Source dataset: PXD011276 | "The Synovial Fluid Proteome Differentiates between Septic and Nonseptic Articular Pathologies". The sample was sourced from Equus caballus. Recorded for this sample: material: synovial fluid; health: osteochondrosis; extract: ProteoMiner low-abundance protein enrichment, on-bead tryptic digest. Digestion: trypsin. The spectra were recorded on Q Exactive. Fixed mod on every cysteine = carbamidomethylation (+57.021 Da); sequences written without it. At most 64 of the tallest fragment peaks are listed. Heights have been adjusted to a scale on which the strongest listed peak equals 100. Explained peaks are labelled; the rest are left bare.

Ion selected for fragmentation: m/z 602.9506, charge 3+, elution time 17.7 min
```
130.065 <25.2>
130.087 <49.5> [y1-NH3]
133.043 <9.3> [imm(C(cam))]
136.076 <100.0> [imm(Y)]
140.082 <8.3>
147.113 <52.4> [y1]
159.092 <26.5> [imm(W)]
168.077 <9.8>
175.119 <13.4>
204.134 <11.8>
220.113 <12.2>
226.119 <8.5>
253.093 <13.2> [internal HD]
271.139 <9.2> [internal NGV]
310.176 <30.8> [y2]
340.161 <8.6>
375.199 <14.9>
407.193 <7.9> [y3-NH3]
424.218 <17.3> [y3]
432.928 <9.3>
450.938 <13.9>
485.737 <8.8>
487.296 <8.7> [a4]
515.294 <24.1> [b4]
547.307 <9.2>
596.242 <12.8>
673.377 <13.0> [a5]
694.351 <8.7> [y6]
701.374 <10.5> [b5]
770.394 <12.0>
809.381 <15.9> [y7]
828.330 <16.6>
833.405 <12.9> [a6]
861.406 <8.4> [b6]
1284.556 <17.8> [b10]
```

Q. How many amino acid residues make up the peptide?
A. The peptide is 14 residues long.

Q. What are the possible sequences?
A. RKTEWCHDNGVNYK
Confidence: near certain

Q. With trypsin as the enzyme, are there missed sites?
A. 2 altogether: after R1 and K2.

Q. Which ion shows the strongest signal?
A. The ion observed at m/z 136.076 is imm(Y). It represents the immonium ion of tyrosine.

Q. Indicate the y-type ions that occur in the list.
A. y1, y2, y3, y6 and y7.

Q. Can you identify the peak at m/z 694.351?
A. m/z 694.351 is y6: the last 6 residues (NGVNYK), charge 1+.